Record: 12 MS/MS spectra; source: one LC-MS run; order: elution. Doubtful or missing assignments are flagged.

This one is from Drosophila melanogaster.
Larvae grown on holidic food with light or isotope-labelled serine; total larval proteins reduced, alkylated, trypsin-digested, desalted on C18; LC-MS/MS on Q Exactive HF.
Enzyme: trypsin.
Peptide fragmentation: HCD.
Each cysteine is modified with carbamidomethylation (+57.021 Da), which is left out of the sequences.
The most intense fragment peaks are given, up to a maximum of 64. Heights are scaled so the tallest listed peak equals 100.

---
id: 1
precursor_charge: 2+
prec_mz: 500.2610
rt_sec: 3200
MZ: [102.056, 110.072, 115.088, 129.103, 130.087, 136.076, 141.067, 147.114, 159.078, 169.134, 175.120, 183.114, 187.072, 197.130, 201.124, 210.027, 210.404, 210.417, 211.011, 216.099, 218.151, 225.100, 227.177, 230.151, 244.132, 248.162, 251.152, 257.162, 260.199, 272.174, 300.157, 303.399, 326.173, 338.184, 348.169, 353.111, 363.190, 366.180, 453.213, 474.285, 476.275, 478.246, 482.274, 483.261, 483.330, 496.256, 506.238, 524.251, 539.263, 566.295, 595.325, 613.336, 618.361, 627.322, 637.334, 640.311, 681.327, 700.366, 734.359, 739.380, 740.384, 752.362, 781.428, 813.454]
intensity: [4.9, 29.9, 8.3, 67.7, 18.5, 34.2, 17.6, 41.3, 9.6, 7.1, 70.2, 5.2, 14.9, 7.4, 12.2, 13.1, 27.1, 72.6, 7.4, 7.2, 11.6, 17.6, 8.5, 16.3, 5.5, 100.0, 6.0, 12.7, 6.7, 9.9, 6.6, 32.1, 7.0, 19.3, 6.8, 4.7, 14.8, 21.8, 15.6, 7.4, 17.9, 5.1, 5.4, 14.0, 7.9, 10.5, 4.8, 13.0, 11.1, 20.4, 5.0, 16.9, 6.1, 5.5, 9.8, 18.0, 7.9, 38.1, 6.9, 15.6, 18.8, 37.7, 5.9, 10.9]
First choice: ADLSHIDTK
ID confidence: confident, 99%
Alternatives: -
PTMs: none
Error: +4.2 ppm
Share of listed intensity explained: 49%
Source protein: Malate dehydrogenase, mitochondrial (Mdh2, Q9VEB1)
Annotation:
  110.072 immonium H
  129.103 y1-H2O
  130.087 y1-NH3
  147.114 y1
  159.078 a2
  187.072 b2
  230.151 y2-H2O
  248.162 y2
  300.157 b3
  338.184 int LSH
  363.190 y3
  366.180 int HID
  453.213 int DLSH
  476.275 y4
  496.256 a5
  506.238 b5-H2O
  524.251 b5
  595.325 y5-H2O
  613.336 y5
  637.334 b6
  700.366 y6
  734.359 b7-H2O
  752.362 b7
  813.454 y7

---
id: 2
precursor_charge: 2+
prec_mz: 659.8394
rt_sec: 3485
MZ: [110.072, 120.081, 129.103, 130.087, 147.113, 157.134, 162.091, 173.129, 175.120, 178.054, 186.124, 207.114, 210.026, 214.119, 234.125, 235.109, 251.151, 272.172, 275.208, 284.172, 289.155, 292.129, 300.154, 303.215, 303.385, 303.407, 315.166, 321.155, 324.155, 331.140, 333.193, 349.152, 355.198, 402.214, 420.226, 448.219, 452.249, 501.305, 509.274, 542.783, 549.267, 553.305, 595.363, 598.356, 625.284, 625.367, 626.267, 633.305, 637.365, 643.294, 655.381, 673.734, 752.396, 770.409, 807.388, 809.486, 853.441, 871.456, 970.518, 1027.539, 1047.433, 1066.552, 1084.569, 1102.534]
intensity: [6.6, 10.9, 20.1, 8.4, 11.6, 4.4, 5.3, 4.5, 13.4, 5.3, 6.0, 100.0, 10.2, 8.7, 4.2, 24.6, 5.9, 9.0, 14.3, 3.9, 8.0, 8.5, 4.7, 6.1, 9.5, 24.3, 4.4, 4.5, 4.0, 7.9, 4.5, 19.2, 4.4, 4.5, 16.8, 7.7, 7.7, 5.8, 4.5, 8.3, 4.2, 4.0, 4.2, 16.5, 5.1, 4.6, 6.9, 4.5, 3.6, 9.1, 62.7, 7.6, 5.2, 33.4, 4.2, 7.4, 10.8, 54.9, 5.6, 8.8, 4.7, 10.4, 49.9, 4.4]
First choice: SFGGVTN(+0.98)GPPEKK
ID confidence: confident, 99%
Alternatives: -
PTMs: deamidation on N7
Error: +5.9 ppm
Share of listed intensity explained: 73%
Annotation:
  120.081 immonium F
  129.103 y1-H2O
  130.087 y1-NH3
  147.113 y1
  207.114 a2
  214.119 int GGV
  235.109 b2
  275.208 y2
  292.129 b3
  315.166 int GGVT
  321.155 a4
  324.155 int PPE
  331.140 b4-H2O
  349.152 b4
  355.198 int PEK
  420.226 a5
  448.219 b5
  452.249 int PPEK
  501.305 y4
  542.783 y11 2+
  549.267 b6
  598.356 y5
  637.365 y6-H2O
  655.381 y6
  752.396 y7-H2O
  770.409 y7
  853.441 y8-H2O
  871.456 y8
  970.518 y9
  1027.539 y10
  1066.552 y11-H2O
  1084.569 y11

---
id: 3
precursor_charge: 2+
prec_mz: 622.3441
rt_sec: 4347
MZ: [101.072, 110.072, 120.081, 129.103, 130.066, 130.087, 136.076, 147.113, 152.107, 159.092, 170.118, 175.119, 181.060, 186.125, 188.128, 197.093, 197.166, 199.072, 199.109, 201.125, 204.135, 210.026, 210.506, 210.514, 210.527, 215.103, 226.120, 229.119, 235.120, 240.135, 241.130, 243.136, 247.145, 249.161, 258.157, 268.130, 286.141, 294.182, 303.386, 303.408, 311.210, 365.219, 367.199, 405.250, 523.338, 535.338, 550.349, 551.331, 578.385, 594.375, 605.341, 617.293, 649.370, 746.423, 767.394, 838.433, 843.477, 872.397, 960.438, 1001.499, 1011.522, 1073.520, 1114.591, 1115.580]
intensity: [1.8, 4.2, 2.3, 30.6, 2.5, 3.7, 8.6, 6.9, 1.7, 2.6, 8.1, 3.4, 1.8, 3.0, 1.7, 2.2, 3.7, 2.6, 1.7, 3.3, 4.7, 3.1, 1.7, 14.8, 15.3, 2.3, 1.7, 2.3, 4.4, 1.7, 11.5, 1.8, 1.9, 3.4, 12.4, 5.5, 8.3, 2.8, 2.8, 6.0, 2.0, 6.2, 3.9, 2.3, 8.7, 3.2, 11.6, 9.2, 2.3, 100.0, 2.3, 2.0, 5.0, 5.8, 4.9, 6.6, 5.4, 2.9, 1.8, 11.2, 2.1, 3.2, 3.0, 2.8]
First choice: KLYAGTELYGK isolated at M+1
ID confidence: fairly confident, 95%
Alternatives: -
PTMs: none
Share of listed intensity explained: 22%
Source protein: GH03305p (Phgdh, Q9VKI8)
Annotation:
  129.103 y1-H2O
  130.087 y1-NH3
  136.076 immonium Y
  147.113 y1
  186.125 y2-H2O
  204.135 y2
  367.199 y3
  405.250 b3
  767.394 y7
  838.433 y8
  1001.499 y9
  1114.591 y10

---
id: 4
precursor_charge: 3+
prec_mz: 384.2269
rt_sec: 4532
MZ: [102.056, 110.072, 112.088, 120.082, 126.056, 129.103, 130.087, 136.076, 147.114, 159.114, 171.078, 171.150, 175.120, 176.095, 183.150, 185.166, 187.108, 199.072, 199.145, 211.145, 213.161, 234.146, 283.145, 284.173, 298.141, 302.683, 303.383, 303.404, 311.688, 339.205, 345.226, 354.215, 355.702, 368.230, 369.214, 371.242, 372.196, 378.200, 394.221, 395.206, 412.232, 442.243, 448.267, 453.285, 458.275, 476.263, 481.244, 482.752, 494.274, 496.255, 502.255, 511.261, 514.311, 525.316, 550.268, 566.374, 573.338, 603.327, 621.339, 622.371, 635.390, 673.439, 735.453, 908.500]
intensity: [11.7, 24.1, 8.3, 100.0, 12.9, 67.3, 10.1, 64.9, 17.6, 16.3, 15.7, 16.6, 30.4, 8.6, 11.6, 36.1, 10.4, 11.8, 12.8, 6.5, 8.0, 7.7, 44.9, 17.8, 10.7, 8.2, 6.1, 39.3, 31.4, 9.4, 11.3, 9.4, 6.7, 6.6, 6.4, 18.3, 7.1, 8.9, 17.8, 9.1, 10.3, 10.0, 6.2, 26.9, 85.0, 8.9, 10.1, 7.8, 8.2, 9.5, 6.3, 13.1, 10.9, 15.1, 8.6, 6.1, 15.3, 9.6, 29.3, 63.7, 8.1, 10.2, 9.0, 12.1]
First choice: ESVVLPIQHK isolated at M+1
ID confidence: confident, 99%
Alternatives: -
PTMs: none
Share of listed intensity explained: 30%
Source protein: GH08677p (nmd, Q9VL02)
Annotation:
  102.056 a1
  110.072 immonium H
  129.103 y1-H2O
  130.087 y1-NH3
  147.114 y1
  199.072 b2-H2O
  284.173 y2
  298.141 b3-H2O
  311.688 y5 2+
  339.205 int PIQ
  368.230 y6 2+
  394.221 y3-H2O
  395.206 y3-NH3
  412.232 y3
  476.263 int PIQH
  525.316 y4
  622.371 y5
  735.453 y6

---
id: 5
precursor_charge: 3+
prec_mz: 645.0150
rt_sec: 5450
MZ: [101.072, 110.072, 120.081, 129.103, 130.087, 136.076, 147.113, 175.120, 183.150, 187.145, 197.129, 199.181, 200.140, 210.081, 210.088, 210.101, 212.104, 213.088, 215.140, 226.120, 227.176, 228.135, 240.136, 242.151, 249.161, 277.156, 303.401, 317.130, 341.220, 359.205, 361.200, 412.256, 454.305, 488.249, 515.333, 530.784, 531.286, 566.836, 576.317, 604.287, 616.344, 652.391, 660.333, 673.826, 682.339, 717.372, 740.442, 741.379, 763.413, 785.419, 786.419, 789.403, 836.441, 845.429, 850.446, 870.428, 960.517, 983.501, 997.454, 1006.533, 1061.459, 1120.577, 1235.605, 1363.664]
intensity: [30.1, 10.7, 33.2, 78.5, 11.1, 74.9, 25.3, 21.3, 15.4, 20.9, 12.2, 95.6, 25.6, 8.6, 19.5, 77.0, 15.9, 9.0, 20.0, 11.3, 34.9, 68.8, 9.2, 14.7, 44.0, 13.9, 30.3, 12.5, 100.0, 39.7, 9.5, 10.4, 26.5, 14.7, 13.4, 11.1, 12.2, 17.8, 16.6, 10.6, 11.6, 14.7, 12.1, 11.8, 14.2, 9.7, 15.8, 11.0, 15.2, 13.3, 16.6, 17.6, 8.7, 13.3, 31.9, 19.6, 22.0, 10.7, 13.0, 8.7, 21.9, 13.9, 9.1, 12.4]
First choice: LLQTIQDNGVSFKEPSR isolated at M+1
ID confidence: confident, 99%
Alternatives: -
PTMs: none
Share of listed intensity explained: 28%
Source protein: Large ribosomal subunit protein uL18m (mRpL18, Q9XY36)
Annotation:
  101.072 immonium Q
  120.081 immonium F
  175.120 y1
  199.181 a2
  227.176 b2
  359.205 y3
  488.249 y4
  616.344 y5
  673.826 y12-NH3 2+
  682.339 y12 2+
  763.413 y6
  789.403 y14 2+
  850.446 y7
  1006.533 y9
  1120.577 y10
  1235.605 y11
  1363.664 y12

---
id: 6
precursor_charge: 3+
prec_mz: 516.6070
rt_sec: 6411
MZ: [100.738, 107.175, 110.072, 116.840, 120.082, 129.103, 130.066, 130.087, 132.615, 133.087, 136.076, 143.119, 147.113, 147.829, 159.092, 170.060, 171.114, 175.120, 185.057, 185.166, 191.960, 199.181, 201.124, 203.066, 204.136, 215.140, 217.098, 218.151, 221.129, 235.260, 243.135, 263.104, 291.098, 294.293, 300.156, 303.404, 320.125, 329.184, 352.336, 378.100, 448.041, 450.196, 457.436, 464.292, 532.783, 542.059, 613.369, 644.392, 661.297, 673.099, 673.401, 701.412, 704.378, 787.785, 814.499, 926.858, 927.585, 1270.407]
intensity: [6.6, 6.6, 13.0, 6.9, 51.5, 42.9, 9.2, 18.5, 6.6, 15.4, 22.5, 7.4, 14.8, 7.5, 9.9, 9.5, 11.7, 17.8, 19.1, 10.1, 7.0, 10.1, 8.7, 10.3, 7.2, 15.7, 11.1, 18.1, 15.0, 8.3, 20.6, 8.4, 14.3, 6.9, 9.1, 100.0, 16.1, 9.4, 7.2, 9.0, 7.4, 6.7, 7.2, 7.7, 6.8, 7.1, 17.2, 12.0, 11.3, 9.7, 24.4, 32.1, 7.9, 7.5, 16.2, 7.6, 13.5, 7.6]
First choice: DDM(+15.99)IELLGPRPFK isolated at M+1
ID confidence: confident, 99%
Alternatives: -
PTMs: oxidation on M3
Share of listed intensity explained: 28%
Source protein: AFG3 like matrix AAA peptidase subunit 2, isoform A (Afg3l2, Q8T4G5)
Annotation:
  120.082 immonium F
  129.103 y1-H2O
  130.087 y1-NH3
  147.113 y1
  203.066 a2
  378.100 b3
  464.292 y8 2+
  644.392 y5
  701.412 y6
  814.499 y7
  927.585 y8

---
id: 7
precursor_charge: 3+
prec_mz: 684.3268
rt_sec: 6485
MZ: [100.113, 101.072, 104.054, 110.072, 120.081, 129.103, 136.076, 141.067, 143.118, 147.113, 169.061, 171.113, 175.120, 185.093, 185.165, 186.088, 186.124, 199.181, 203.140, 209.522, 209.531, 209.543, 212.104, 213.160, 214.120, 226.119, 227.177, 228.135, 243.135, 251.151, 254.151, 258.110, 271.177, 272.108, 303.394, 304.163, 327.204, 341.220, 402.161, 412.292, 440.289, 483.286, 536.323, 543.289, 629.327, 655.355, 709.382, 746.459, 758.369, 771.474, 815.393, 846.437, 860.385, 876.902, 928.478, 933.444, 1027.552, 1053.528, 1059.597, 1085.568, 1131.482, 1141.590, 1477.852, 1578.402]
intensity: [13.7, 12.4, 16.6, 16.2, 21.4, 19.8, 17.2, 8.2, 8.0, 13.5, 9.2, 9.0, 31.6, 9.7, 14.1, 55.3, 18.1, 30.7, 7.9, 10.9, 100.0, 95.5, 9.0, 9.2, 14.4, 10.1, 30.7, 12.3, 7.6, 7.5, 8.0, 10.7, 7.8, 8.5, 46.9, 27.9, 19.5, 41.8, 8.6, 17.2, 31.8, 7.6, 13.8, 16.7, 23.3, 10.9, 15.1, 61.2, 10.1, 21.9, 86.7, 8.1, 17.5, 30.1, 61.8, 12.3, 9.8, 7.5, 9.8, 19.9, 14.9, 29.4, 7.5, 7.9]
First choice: ANIGDCHAMGQQPLTFLR with a sodium ion in place of a proton (+21.982 Da); the site is not settled
ID confidence: tentative, 40%
Alternatives: -
Annotation:
  101.072 immonium Q
  104.054 immonium M
  110.072 immonium H
  120.081 immonium F
  169.061 b2-NH3
  175.120 y1
  186.088 b2
  271.177 a3
  536.323 y4
  746.459 y6
  876.902 y15 2+
  933.444 y16 2+
  1059.597 y9

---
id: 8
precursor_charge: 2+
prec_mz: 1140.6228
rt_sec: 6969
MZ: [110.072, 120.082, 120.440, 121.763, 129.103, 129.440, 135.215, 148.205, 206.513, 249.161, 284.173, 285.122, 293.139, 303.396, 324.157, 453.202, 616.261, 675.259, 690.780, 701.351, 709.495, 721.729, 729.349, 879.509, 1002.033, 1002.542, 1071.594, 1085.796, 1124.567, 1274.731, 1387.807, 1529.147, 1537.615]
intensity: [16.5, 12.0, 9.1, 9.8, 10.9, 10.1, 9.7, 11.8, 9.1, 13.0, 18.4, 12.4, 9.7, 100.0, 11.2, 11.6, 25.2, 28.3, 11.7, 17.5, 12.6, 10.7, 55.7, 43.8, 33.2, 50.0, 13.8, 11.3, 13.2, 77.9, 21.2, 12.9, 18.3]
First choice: YIPPEEYLPAQVPTVANLHK isolated at M+1
ID confidence: fairly confident, 90%
Alternatives: -
PTMs: none
Share of listed intensity explained: 55%
Source protein: Large ribosomal subunit protein uL3m (mRpL3, Q9VXQ0)
Annotation:
  110.072 immonium H
  129.103 y1-H2O
  249.161 a2
  284.173 y2
  324.157 int PPE
  453.202 int PPEE
  616.261 int PPEEY
  701.351 a6
  729.349 b6
  879.509 y8
  1002.033 y18 2+
  1002.542 y18 2+ isotope
  1274.731 y12
  1387.807 y13

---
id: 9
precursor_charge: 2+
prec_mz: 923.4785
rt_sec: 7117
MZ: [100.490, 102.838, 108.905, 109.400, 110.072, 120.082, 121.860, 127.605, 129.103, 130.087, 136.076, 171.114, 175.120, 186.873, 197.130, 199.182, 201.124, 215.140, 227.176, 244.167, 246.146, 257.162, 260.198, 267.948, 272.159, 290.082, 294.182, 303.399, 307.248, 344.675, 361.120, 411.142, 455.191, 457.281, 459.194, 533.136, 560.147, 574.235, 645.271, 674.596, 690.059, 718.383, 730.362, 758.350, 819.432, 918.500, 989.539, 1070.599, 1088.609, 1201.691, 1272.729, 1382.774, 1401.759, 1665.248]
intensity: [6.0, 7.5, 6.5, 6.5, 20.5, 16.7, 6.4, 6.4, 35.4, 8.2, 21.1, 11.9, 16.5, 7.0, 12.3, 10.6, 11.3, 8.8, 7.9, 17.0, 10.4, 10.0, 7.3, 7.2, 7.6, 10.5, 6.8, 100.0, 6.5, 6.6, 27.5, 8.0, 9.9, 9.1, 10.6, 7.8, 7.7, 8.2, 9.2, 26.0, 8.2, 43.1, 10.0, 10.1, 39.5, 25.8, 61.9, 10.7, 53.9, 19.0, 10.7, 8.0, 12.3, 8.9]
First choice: GAGVCEAIVAVTPMETIK
ID confidence: confident, 99%
Alternatives: -
PTMs: only the fixed ones
Error: +2.6 ppm
Share of listed intensity explained: 46%
Source protein: Citrate transport protein (sea, Q7KSQ0)
Annotation:
  129.103 y1-H2O
  130.087 y1-NH3
  260.198 y2
  272.159 int AVT
  361.120 int CEA
  459.194 int TPME
  574.235 b6
  645.271 b7
  718.383 y6
  730.362 a8
  758.350 b8
  819.432 y7
  918.500 y8
  989.539 y9
  1070.599 y10-H2O
  1088.609 y10
  1201.691 y11
  1272.729 y12

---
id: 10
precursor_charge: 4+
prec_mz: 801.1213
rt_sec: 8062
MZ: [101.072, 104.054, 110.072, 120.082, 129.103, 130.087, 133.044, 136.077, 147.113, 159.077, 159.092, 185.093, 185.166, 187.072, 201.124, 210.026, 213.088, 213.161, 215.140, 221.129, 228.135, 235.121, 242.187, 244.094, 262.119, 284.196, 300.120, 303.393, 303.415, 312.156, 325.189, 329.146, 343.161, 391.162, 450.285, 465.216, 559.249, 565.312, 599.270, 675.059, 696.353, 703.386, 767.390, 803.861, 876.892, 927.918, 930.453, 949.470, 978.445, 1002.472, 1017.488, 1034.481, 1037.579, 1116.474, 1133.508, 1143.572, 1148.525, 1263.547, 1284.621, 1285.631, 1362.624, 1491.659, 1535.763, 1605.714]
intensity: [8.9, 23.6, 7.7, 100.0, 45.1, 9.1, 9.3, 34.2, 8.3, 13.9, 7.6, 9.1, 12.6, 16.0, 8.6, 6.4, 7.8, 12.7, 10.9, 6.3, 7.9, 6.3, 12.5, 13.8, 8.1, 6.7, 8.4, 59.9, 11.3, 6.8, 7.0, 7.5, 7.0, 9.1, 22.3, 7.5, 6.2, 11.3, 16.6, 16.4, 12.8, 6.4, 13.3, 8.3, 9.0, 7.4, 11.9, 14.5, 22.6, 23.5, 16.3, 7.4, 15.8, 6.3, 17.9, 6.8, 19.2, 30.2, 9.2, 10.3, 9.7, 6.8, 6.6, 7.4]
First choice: LKDAQNTCAMLTTFNEVDMSYAMDFRK isolated at M+1
ID confidence: fairly confident, 95%
Alternatives: -
PTMs: only the fixed ones
Share of listed intensity explained: 60%
Source protein: Dihydrolipoyllysine-residue succinyltransferase component of 2-oxoglutarate dehydrogenase complex, mitochondrial (Dlst, Q9VGQ1)
Annotation:
  101.072 immonium Q
  104.054 immonium M
  120.082 immonium F
  129.103 y1-H2O
  130.087 y1-NH3
  133.044 immonium C(cam)
  136.077 immonium Y
  147.113 y1
  159.077 int DA-CO
  187.072 int DA
  215.140 int LT
  242.187 b2
  244.094 int NE
  262.119 int FN
  343.161 int NEV
  391.162 int FNE
  450.285 y3
  565.312 y4
  696.353 y5
  767.390 y6
  876.892 y14 2+
  930.453 y7
  1002.472 b9
  1017.488 y8
  1034.481 y17 2+
  1133.508 b10
  1148.525 y9
  1263.547 y10
  1362.624 y11
  1491.659 y12
  1605.714 y13

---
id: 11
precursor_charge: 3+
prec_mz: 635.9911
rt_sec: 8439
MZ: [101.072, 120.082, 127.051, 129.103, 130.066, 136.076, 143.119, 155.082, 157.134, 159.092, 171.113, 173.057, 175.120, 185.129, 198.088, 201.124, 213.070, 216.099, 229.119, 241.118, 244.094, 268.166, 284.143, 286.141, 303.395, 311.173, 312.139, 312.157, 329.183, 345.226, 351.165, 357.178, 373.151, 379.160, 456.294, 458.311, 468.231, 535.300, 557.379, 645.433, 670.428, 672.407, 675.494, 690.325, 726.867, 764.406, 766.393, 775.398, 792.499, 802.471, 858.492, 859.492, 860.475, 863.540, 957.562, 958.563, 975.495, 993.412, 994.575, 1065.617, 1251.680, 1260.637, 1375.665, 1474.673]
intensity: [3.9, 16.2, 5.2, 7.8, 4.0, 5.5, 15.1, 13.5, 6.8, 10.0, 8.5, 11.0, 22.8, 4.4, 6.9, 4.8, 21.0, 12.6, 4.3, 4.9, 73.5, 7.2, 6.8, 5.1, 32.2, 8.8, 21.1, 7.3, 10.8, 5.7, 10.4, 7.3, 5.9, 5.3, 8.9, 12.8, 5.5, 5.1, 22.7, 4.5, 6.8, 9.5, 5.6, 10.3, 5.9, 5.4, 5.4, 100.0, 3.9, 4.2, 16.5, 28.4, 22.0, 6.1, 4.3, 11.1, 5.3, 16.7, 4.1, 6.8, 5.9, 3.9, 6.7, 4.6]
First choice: no peptide assigned

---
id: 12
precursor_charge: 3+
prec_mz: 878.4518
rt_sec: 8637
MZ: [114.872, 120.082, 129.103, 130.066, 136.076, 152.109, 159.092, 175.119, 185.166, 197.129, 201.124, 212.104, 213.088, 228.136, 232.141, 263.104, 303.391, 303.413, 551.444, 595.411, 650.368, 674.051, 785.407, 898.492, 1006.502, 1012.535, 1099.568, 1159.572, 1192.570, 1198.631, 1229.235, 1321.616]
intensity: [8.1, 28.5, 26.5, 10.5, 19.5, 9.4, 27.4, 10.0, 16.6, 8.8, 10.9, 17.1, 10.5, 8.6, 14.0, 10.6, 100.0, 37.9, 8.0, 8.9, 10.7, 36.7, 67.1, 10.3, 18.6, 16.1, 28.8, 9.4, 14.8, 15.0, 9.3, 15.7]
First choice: TTDFRGNTLWELVSNLPNWGVGR isolated at M+1
ID confidence: fairly confident, 90%
Alternatives: -
PTMs: none
Share of listed intensity explained: 47%
Source protein: Mitochondrial ribosomal protein S34 (mRpS34, Q9VV39)
Annotation:
  120.082 immonium F
  159.092 immonium W
  175.119 y1
  212.104 int PN
  228.136 int NL
  232.141 y2
  263.104 int DF
  785.407 y7
  898.492 y8
  1006.502 b9
  1012.535 y9
  1099.568 y10
  1192.570 b10
  1198.631 y11
  1321.616 b11